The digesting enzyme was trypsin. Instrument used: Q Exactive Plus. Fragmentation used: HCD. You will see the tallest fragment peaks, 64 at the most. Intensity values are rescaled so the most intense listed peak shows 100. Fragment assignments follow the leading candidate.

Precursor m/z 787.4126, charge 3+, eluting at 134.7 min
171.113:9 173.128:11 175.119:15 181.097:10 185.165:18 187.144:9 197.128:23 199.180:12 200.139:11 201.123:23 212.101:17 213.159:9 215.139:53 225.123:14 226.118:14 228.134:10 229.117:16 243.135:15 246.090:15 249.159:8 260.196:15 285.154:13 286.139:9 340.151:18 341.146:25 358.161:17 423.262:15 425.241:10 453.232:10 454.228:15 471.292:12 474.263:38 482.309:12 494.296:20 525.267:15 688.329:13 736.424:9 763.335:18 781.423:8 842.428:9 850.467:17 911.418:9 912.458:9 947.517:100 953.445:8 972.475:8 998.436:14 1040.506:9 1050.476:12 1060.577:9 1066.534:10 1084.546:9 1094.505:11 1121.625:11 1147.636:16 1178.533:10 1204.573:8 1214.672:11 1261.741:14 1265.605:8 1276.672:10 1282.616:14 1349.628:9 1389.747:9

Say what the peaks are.
internal SL-CO = 173.128; internal SL = 201.123; internal PN = 212.101; a2 = 215.139; b2-H2O = 225.123; internal LD = 229.117; b2 = 243.135; y2 = 260.196; b3-H2O = 340.151; internal PNE = 341.146; b3 = 358.161; y3 = 423.262; b4-H2O = 453.232; internal LPNE = 454.228; y8++ = 474.263; y4 = 494.296; internal PNEIA = 525.267; internal PNEIAY = 688.329; y6 = 736.424; y7 = 850.467; y8 = 947.517; b8-H2O = 953.445; b9-H2O = 1066.534; b9 = 1084.546; y10 = 1147.636; y11 = 1276.672; b11-H2O = 1282.616; y12 = 1389.747

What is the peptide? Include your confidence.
{"ELDLEENKLESLPNEIAYLK": "99%"}

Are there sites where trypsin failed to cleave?
Total missed: 1 (after K8).